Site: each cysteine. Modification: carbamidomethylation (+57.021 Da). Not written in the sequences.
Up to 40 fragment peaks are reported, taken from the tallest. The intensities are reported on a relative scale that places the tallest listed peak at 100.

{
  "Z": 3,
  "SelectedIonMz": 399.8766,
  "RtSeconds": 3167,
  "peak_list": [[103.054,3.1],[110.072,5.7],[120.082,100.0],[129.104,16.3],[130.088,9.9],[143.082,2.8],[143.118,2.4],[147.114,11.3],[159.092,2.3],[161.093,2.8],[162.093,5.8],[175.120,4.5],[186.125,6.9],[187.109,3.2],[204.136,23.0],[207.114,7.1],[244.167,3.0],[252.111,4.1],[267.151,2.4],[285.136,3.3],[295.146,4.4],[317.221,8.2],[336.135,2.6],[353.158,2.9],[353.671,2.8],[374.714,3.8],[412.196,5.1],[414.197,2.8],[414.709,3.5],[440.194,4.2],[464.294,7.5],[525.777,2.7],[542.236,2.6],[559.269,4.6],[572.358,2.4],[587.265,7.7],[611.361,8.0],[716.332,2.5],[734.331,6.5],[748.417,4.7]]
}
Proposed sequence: FSTNHFFLGK (0.99)
Modified residues: none; Chemical formula: C58H80N14O14; Monoisotopic mass: 1196.5978 Da; Error: +8.4 ppm; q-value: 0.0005; Precursor neutral mass: 1196.608 Da; Residues the ladder does not order: S2-N4
Annotation:
147.11 → y1 +K
204.14 → y2 +G
317.22 → y3 +L
464.29 → y4 +F
611.36 → y5 +F
748.42 → y6 +H
374.71 → y6²⁺
525.78 → y9²⁺ +STN
587.27 → b5
734.33 → b6 +F
129.10 → y1-H2O
130.09 → y1-NH3
186.13 → y2-H2O
187.11 → y2-NH3
207.11 → a2
559.27 → a5
252.11 → internal NH
267.15 → internal FF-CO
285.14 → internal HF
295.15 → internal FF
353.16 → internal TNH
440.19 → internal STNH
110.07 → H immonium
120.08 → F immonium

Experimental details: Digestion: trypsin. For these measurements the instrument was Orbitrap Fusion Lumos and fragmentation was done by HCD.